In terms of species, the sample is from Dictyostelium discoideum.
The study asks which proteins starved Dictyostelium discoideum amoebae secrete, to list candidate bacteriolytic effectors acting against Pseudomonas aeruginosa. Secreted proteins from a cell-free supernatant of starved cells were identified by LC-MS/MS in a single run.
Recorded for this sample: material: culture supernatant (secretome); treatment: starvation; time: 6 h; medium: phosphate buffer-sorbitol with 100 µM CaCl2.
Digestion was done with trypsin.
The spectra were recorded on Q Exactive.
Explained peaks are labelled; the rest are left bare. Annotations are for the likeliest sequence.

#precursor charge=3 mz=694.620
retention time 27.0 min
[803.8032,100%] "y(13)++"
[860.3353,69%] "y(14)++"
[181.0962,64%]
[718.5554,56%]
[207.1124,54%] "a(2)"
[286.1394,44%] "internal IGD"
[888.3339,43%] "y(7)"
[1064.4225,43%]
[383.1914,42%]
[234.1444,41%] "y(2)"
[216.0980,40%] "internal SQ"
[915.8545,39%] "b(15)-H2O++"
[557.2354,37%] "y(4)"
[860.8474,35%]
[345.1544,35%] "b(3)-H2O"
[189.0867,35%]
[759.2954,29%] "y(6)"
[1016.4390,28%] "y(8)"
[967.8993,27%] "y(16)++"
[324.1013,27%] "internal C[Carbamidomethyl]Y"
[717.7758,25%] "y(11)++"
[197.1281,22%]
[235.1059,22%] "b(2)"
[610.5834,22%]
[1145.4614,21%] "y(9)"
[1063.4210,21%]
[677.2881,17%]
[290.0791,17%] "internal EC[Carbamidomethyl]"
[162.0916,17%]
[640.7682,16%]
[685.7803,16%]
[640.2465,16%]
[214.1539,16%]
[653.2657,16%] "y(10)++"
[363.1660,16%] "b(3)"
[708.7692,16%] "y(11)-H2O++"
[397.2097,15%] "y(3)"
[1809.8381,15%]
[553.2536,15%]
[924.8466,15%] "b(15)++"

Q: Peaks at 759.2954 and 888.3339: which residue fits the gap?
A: The gap equals 129.0385 and corresponds to glutamate (E), which has a residue mass of 129.0426.

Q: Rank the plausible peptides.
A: FSQIGDEC[Carbamidomethyl]EKESDC[Carbamidomethyl]YSK (0.99)

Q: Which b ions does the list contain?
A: b2, b3 and b15.